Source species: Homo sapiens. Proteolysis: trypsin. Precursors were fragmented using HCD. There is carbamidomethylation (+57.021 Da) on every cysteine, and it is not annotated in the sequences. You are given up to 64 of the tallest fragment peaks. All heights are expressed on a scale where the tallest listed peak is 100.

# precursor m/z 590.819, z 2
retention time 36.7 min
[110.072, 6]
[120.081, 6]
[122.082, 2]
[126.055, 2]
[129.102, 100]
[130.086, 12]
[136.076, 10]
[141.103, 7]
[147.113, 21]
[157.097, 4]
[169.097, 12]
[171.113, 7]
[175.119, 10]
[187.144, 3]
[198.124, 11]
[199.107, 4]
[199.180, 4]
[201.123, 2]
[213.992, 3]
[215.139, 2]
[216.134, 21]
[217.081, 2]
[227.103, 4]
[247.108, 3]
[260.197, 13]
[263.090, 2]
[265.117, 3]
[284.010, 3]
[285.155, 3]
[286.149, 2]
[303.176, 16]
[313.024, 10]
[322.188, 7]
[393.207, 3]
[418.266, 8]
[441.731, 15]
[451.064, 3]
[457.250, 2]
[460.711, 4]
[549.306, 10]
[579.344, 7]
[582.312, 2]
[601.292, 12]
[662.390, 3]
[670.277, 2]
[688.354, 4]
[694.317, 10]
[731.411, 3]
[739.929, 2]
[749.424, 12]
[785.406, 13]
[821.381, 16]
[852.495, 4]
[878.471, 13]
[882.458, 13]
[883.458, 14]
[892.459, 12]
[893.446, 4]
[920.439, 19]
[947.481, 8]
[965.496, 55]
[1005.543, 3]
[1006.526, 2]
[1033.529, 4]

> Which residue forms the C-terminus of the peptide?
Lysine, K.

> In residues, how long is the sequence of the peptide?
Its length is 11 residues.

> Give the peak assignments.
  129.102 y1-H2O
  965.496 y9
  147.113 y1
  216.134 b2
  878.471 y8
  260.197 y2
  749.424 y7
  130.086 y1-NH3
  198.124 b2-H2O
  549.306 y5
  947.481 y9-H2O
  418.266 y4
  199.107 b2-NH3
  285.155 b3-H2O
  662.390 y6
  731.411 y7-H2O

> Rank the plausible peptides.
SKSESLMGTLK
P(correct): 0.99
Other contenders: n/a

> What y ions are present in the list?
y1, y2, y4, y5, y6, y7, y8 and y9.

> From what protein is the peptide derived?
Suppressor of cytokine signaling 6 (SOCS6, O14544), residues 68 to 78.

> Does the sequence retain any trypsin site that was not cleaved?
1: after K2.